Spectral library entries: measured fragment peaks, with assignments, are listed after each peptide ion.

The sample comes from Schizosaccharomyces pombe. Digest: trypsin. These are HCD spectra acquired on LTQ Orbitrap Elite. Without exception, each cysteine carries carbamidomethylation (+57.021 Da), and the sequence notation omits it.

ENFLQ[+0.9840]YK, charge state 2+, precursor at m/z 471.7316
• m=120.0806;h=73 = Imm-F
• m=129.1022;h=11 = y1-H2O
• m=130.0862;h=12 = y1-NH3
• m=133.2132;h=1
• m=136.0753;h=4 = Imm-Y
• m=138.9174;h=1
• m=147.1126;h=42 = y1
• m=151.4508;h=1
• m=151.9530;h=1
• m=157.0596;h=3
• m=177.9485;h=2
• m=178.2903;h=1
• m=181.0605;h=12
• m=198.0870;h=5
• m=199.0711;h=8
• m=200.1390;h=7
• m=203.9994;h=2
• m=209.0556;h=12
• m=211.4152;h=2
• m=216.0979;h=8 = a2
• m=218.0851;h=2
• m=226.0821;h=41 = b2-H2O
• m=227.0659;h=7 = b2-NH3
• m=228.1336;h=4
• m=232.1898;h=2
• m=233.1642;h=9 = internal-FL-CO
• m=234.1220;h=4 = internal-NF-CO
• m=243.1341;h=7 = internal-LQ[+0.9840]
• m=244.0929;h=25 = b2
• m=247.1437;h=3
• m=261.1593;h=5 = internal-FL
• m=262.1183;h=2 = internal-NF
• m=265.1177;h=4
• m=272.5699;h=2
• m=292.1654;h=5 = y2-H2O
• m=293.2691;h=2
• m=301.2417;h=2
• m=310.1756;h=100 = y2
• m=310.2000;h=2
• m=310.2092;h=2
• m=317.2141;h=3
• m=328.1288;h=28
• m=345.1555;h=27
• m=346.1387;h=3
• m=350.1896;h=13 = y5^2+
• m=356.1247;h=6
• m=360.1086;h=2
• m=360.9272;h=2
• m=363.1693;h=3 = a3
• m=365.6262;h=2
• m=373.1500;h=52 = b3-H2O
• m=375.1968;h=2
• m=382.3257;h=2
• m=389.6892;h=2
• m=390.2048;h=7 = internal-FLQ[+0.9840]
• m=391.1601;h=8 = b3
• m=412.0790;h=2
• m=420.2215;h=4
• m=421.2076;h=88 = y3-H2O
• m=438.2333;h=9
• m=439.2180;h=95 = y3
• m=441.2132;h=69
• m=453.7176;h=4
• m=454.2104;h=4
• m=458.2399;h=10
• m=459.2209;h=6
• m=463.2176;h=3 = p-NH3^2+
• m=469.2066;h=7
• m=486.2350;h=11 = b4-H2O
• m=487.2179;h=2 = b4-NH3
• m=489.2397;h=3
• m=534.2877;h=4 = y4-H2O
• m=539.1338;h=2
• m=543.4296;h=2
• m=551.3156;h=5
• m=552.3027;h=80 = y4
• m=553.4879;h=2
• m=598.2486;h=3
• m=602.3212;h=5
• m=611.7870;h=2
• m=662.4842;h=2
• m=684.0291;h=3
• m=698.3850;h=4
• m=699.3704;h=82 = y5
• m=702.7963;h=2
• m=715.4113;h=8
• m=796.3791;h=7 = y6-NH3
• m=813.4194;h=14 = y6
• m=824.3806;h=4
• m=825.3268;h=2
• m=940.0596;h=2
Match probability: 95%

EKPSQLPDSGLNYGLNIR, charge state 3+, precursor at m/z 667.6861
• m=129.0658;h=4
• m=129.1021;h=19
• m=136.0754;h=22 = Imm-Y
• m=175.1185;h=8 = y1
• m=178.0531;h=53
• m=200.1397;h=27 = internal-LN-CO
• m=207.1131;h=32
• m=210.0241;h=11
• m=213.0869;h=8 = internal-PD
• m=214.1555;h=5 = internal-QL-CO
• m=228.1346;h=19 = internal-LN
• m=234.1453;h=8
• m=235.1076;h=15
• m=240.1342;h=34 = b2-H2O
• m=242.1512;h=5 = internal-QL
• m=250.1178;h=10 = internal-NY-CO
• m=276.1351;h=5
• m=278.1146;h=5 = internal-NY
• m=295.1398;h=5 = internal-PSQ-H2O
• m=300.1209;h=5 = internal-PDS
• m=313.1500;h=6 = internal-PSQ
• m=322.1882;h=4
• m=329.1844;h=6
• m=349.1714;h=13
• m=363.1655;h=42
• m=368.2100;h=11 = y6^2+
• m=398.2396;h=4 = internal-GLNI
• m=402.2437;h=17 = y3
• m=416.7228;h=5 = y7-NH3^2+
• m=417.2158;h=6
• m=425.2339;h=7 = y7^2+
• m=426.2341;h=14 = internal-PSQL
• m=457.0353;h=6
• m=458.2396;h=4
• m=476.2498;h=35
• m=482.7432;h=4 = b9-H2O^2+
• m=511.2511;h=5 = b10-H2O^2+
• m=515.3322;h=15 = y4
• m=520.2546;h=11 = b10^2+
• m=522.2667;h=8
• m=542.2930;h=21
• m=551.3011;h=18
• m=561.3387;h=4
• m=562.2833;h=6
• m=562.8040;h=11
• m=572.3516;h=100 = y5
• m=576.7986;h=5 = b11^2+
• m=584.2664;h=6 = internal-PDSGLN
• m=589.3328;h=11
• m=611.3093;h=6 = y11^2+
• m=625.3151;h=7 = b12-NH3^2+
• m=633.8135;h=6 = b12^2+
• m=634.3168;h=6 = b12^2+ isotope
• m=635.3494;h=10
• m=650.8183;h=4
• m=651.3261;h=15 = y12-NH3^2+
• m=659.3238;h=9
• m=659.8397;h=32 = y12^2+
• m=662.0097;h=7 = p-NH3^3+
• m=665.3600;h=17 = b6-H2O
• m=676.3247;h=25
• m=683.3724;h=24 = b6
• m=692.8414;h=5
• m=715.3481;h=5 = b13^2+
• m=716.3643;h=8
• m=716.8829;h=6
• m=730.3314;h=5
• m=735.4152;h=57 = y6
• m=745.3998;h=5
• m=747.3622;h=86
• m=763.4036;h=8 = b7-NH3
• m=832.4353;h=14 = y7-NH3
• m=833.4256;h=8
• m=849.4582;h=75 = y7
• m=860.4445;h=76
• m=872.4543;h=8 = y16^2+
• m=872.9551;h=9 = y16^2+ isotope
• m=892.4481;h=6
• m=895.4608;h=11 = b8
• m=896.4399;h=5
• m=962.5200;h=4
• m=973.5310;h=48
• m=982.4769;h=4 = b9
• m=1002.5289;h=6 = y9-NH3
• m=1007.4828;h=16
• m=1019.5471;h=8 = y9
• m=1021.4919;h=15 = b10-H2O
• m=1039.4989;h=27 = b10
• m=1084.5557;h=6
• m=1101.5844;h=19
• m=1106.5830;h=7 = y10
• m=1108.5221;h=34
• m=1134.5447;h=4
• m=1152.5890;h=14 = b11
• m=1221.6112;h=4 = y11
• m=1249.6051;h=4 = b12-NH3
• m=1266.6417;h=10 = b12
• m=1301.6161;h=6
• m=1318.6721;h=10 = y12
• m=1319.6470;h=5
Match probability: 99%

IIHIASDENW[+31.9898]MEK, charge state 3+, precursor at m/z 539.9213
• m=129.1021;h=16 = y1-H2O
• m=130.0488;h=6
• m=130.0860;h=29 = y1-NH3
• m=147.1126;h=72 = y1
• m=174.0546;h=11
• m=189.0657;h=24
• m=191.0811;h=25
• m=199.1805;h=32 = a2
• m=203.0659;h=13 = internal-SD
• m=223.1559;h=11 = internal-IH-CO
• m=226.0820;h=16 = internal-EN-H2O
• m=227.1759;h=13 = b2
• m=240.1334;h=6
• m=244.0926;h=6 = internal-EN
• m=245.0764;h=15 = internal-DE
• m=251.1498;h=34 = internal-IH
• m=258.1447;h=49 = y2-H2O
• m=260.6840;h=25
• m=261.0904;h=7 = internal-ME
• m=274.6813;h=15 = b5^2+
• m=276.1552;h=50 = y2
• m=279.6130;h=6
• m=295.6858;h=7
• m=303.0799;h=6
• m=303.6142;h=13
• m=304.2008;h=7
• m=318.1971;h=7 = b6^2+
• m=322.1865;h=10 = internal-HIA
• m=332.1063;h=8 = internal-SDE
• m=333.1187;h=6 = internal-NW[+31.9898]
• m=364.2337;h=99 = b3
• m=366.7051;h=16 = b7-H2O^2+
• m=370.1569;h=8 = y5^2+
• m=375.7103;h=39 = b7^2+
• m=407.1953;h=71 = y3
• m=417.2300;h=6
• m=423.1905;h=13
• m=426.2336;h=10
• m=431.2272;h=8 = b8-H2O^2+
• m=435.2714;h=17 = internal-IHIA
• m=440.2316;h=14 = b8^2+
• m=449.3236;h=7 = a4
• m=463.2669;h=7
• m=477.3179;h=53 = b4
• m=488.7415;h=7 = b9-NH3^2+
• m=497.2556;h=11 = b9^2+
• m=506.2381;h=8
• m=522.2498;h=7
• m=522.2958;h=6
• m=522.5734;h=8
• m=524.2462;h=23
• m=527.9178;h=7
• m=528.2443;h=18
• m=534.2492;h=11 = p-NH3^3+
• m=548.3544;h=57 = b5
• m=597.2748;h=6
• m=606.2187;h=32
• m=607.2466;h=25
• m=608.2404;h=11 = y4-NH3
• m=617.3781;h=14 = b6-H2O
• m=623.2494;h=40
• m=625.2632;h=40 = y4
• m=635.3880;h=27 = b6
• m=636.3828;h=9
• m=637.3284;h=16
• m=653.2852;h=8
• m=678.7866;h=7
• m=687.2846;h=8
• m=687.7881;h=11 = y11-NH3^2+
• m=695.2806;h=6
• m=696.2974;h=13 = y11^2+
• m=720.2640;h=8
• m=721.2914;h=11 = y5-H2O
• m=722.2828;h=19 = y5-NH3
• m=732.4009;h=14 = b7-H2O
• m=735.3257;h=10
• m=737.2922;h=40
• m=739.3052;h=74 = y5
• m=743.8228;h=7
• m=744.3239;h=13 = y12-NH3^2+
• m=750.2821;h=8
• m=750.4127;h=100 = b7
• m=752.8403;h=11 = y12^2+
• m=766.3678;h=10
• m=767.3484;h=6
• m=833.3104;h=7
• m=849.3186;h=7
• m=850.3359;h=15 = y6-H2O
• m=851.3258;h=13 = y6-NH3
• m=851.4586;h=6 = a8
• m=866.3316;h=11
• m=868.3497;h=20 = y6
• m=879.4561;h=62 = b8
• m=975.4844;h=6 = b9-H2O
• m=983.3700;h=13 = y7
• m=993.4984;h=39 = b9
• m=1010.5272;h=7
• m=1053.3831;h=7 = y8-NH3
• m=1070.4015;h=8 = y8
• m=1141.4364;h=6 = y9
Match probability: 90%

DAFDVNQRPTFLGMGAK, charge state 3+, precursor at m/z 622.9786
• m=120.0805;h=44 = Imm-F
• m=129.1019;h=2 = y1-H2O
• m=141.0655;h=4
• m=147.1129;h=2 = y1
• m=159.0762;h=50 = a2
• m=187.0712;h=33 = b2
• m=191.1180;h=4
• m=218.1503;h=1 = y2
• m=235.1079;h=4 = internal-FD-CO
• m=263.1024;h=9 = internal-FD
• m=275.1701;h=3 = y3
• m=288.1334;h=3
• m=289.1160;h=3
• m=316.1296;h=2 = b3-H2O
• m=334.1395;h=9 = b3
• m=362.1697;h=1 = internal-FDV
• m=413.7242;h=3
• m=431.1568;h=1 = b4-H2O
• m=449.1662;h=10 = b4
• m=461.2463;h=2 = y9^2+
• m=463.2311;h=4 = y5
• m=520.2421;h=1 = a5
• m=539.2971;h=7 = y10^2+
• m=548.2352;h=2 = b5
• m=554.9522;h=2
• m=555.2850;h=3
• m=560.9537;h=14 = y15^3+
• m=576.3179;h=2 = y6
• m=594.8161;h=1 = y11-NH3^2+
• m=603.3240;h=9 = y11^2+
• m=611.2934;h=1
• m=613.3045;h=2
• m=616.9791;h=1 = p-H2O^3+
• m=617.3110;h=2 = p-H2O^3+ isotope
• m=651.8389;h=2 = y12-NH3^2+
• m=660.3472;h=47 = y12^2+
• m=665.8331;h=3
• m=701.3765;h=2
• m=701.8672;h=2
• m=709.8815;h=47 = y13^2+
• m=723.3823;h=1 = y7
• m=758.3885;h=2 = y14-H2O^2+
• m=758.8842;h=5 = y14-NH3^2+
• m=760.3755;h=3
• m=767.3950;h=100 = y14^2+
• m=824.4163;h=1
• m=826.4433;h=4
• m=831.9276;h=3 = y15-H2O^2+
• m=832.4246;h=5 = y15-H2O^2+ isotope
• m=840.9288;h=98 = y15^2+
• m=845.9192;h=1
• m=846.4081;h=1
• m=875.9131;h=1
• m=876.4392;h=2 = y16^2+
• m=876.9515;h=2
• m=881.4403;h=4
• m=881.9378;h=5
• m=921.4869;h=7 = y9
• m=946.4387;h=1 = b8
• m=1387.6273;h=1
Match probability: 99%

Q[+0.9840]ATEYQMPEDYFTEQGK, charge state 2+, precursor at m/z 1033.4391
• m=134.8334;h=2
• m=134.8439;h=3
• m=134.9551;h=1
• m=136.0732;h=1 = Imm-Y
• m=149.3939;h=1
• m=149.4057;h=1
• m=155.0782;h=1
• m=173.0889;h=1 = a2
• m=183.0735;h=1 = b2-H2O
• m=200.0999;h=1
• m=201.0870;h=3 = b2
• m=204.1339;h=6 = y2
• m=213.0841;h=2
• m=231.0973;h=5 = internal-TE
• m=266.1114;h=2
• m=284.1234;h=6 = b3-H2O
• m=292.1292;h=5 = internal-YQ
• m=302.1340;h=4 = b3
• m=332.1922;h=5 = y3
• m=364.1477;h=1
• m=385.1686;h=2
• m=394.1581;h=3 = internal-TEY
• m=395.1548;h=8
• m=403.1718;h=2
• m=413.1658;h=16 = b4-H2O
• m=421.1698;h=4 = internal-EYQ
• m=423.1678;h=2 = internal-YQM
• m=430.1902;h=1
• m=431.1770;h=10 = b4
• m=461.2352;h=5 = y4
• m=465.1949;h=1 = internal-ATEY
• m=504.2065;h=1
• m=522.2186;h=4 = internal-TEYQ
• m=523.2053;h=2
• m=532.2067;h=1
• m=548.2344;h=3
• m=549.2252;h=1
• m=552.2084;h=2 = internal-EYQM
• m=558.2176;h=2
• m=562.2813;h=8 = y5
• m=566.2446;h=5 = a5
• m=575.2441;h=1
• m=576.2294;h=11 = b5-H2O
• m=593.2567;h=2
• m=594.2425;h=8 = b5
• m=607.2686;h=1 = y10^2+
• m=611.2693;h=3
• m=632.2546;h=2
• m=633.2468;h=1
• m=635.2477;h=1
• m=653.2584;h=3
• m=655.2454;h=1
• m=672.7866;h=1 = y11^2+
• m=673.2751;h=1
• m=686.2764;h=2
• m=687.2608;h=1
• m=690.2729;h=1
• m=704.2878;h=11 = b6-H2O
• m=705.2812;h=5
• m=709.3501;h=6 = y6
• m=722.2991;h=17 = b6
• m=724.2967;h=1
• m=728.3222;h=1
• m=742.3021;h=1
• m=753.3022;h=1 = internal-PEDYFT
• m=760.3121;h=2
• m=777.3454;h=1
• m=808.3253;h=1
• m=810.3370;h=1
• m=817.3173;h=1
• m=818.3516;h=2 = y13^2+
• m=825.3412;h=1 = a7
• m=835.3293;h=9 = b7-H2O
• m=836.3226;h=5
• m=853.3389;h=18 = b7
• m=872.4140;h=7 = y7
• m=882.3505;h=2
• m=933.3857;h=1
• m=933.9003;h=2
• m=987.4396;h=3 = y8
• m=1010.4059;h=3
• m=1015.4081;h=1
• m=1016.4122;h=1
• m=1023.9455;h=1
• m=1024.4359;h=5 = p-H2O^2+
• m=1116.4851;h=3 = y9
• m=1195.5051;h=3
• m=1196.5211;h=3
• m=1213.5347;h=100 = y10
• m=1344.5756;h=38 = y11
• m=1357.5176;h=2 = b11
• m=1454.6235;h=2 = y12-H2O
• m=1455.6033;h=8 = y12-NH3
• m=1472.6323;h=18 = y12
• m=1474.6171;h=2
• m=1505.5981;h=1
• m=1635.6927;h=14 = y13
• m=1734.7098;h=1
• m=1764.7472;h=2 = y14
• m=1865.7543;h=1
Match probability: 99%